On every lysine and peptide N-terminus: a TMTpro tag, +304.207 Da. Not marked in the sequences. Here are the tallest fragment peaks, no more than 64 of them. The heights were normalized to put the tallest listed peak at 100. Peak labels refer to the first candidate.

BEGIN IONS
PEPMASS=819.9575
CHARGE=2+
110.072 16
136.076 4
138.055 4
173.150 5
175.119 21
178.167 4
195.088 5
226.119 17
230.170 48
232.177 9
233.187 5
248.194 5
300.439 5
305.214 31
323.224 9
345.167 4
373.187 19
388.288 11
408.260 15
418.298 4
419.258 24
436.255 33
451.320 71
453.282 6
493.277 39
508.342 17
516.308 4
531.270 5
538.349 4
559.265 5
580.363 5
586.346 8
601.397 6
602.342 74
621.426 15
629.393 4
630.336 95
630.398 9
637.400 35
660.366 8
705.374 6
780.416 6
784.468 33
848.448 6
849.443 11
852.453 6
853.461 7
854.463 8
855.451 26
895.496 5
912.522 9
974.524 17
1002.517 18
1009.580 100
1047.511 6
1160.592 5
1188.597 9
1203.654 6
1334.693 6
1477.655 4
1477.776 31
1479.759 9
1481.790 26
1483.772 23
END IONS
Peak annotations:
110.07	H immonium
195.09	internal GH
226.12	internal PQ
305.21	cleaved tag
373.19	internal PQF
408.26	a1
436.26	b1
451.32	y1
493.28	b2
559.27	internal PQFW
630.34	b3
637.40	y2
784.47	y3
855.45	b5
895.50	y4-NH3
912.52	y4
974.52	a6
1002.52	b6
1009.58	y5
1188.60	b7
1203.65	y7
ID: MGHPQFWK, probability 99%
Molecular formula: C65[13C]14H117N15[15N]4O16S
Calculated mass: 1637.8997 Da
Error: +0.4 ppm
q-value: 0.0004
Protein match: D-glutamate cyclase, mitochondrial (DGLUCY, Q7Z3D6)
Position in protein: 87-94
Stretches of unproven order: none

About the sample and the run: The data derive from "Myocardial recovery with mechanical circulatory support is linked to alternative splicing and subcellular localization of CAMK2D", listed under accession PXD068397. Source species: Homo sapiens. Digestion of the proteins employed trypsin. Instrument used: Q Exactive HF-X. Charge deconvolution was applied to those fragments whose charge was readable.